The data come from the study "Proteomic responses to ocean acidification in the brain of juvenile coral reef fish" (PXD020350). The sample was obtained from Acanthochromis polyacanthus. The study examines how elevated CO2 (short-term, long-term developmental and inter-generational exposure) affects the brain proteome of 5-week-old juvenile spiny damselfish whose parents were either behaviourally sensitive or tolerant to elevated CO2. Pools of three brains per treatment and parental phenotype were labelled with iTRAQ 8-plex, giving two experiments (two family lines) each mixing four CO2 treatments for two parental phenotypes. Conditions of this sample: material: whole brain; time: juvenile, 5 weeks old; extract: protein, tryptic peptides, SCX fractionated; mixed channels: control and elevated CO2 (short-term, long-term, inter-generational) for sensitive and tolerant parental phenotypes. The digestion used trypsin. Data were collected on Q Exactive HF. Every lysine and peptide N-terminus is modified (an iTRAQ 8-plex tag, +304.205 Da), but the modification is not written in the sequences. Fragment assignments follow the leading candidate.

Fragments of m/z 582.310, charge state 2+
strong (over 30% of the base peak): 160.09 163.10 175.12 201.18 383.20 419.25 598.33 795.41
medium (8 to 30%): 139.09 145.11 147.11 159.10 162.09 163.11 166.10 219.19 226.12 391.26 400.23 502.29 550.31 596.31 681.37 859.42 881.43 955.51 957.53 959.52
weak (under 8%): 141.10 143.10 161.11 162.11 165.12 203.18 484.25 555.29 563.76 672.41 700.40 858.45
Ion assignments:
175.12: y1+ +R
400.23: y3+ +PQ
598.33: y5+ +PT
419.25: b1+ +N
383.20: y3-NH3+
484.25: y4-NH3+
681.37: y6-CH4SO+
502.29: b2-CH4SO+
700.40: b4-CH4SO+
391.26: a1+
550.31: precursor-CH4SO++
Potential peptides:
  NM(ox)PTPQR [0.95]
Elemental formula: C41[13C]7H82N15[15N]O15S | Monoisotopic mass: 1162.6071 Da | Share of listed intensity explained: 39% | Bonds covered: 4 of 6 | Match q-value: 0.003 | Taxon: Acanthochromis polyacanthus | Neutral mass: 1162.605 Da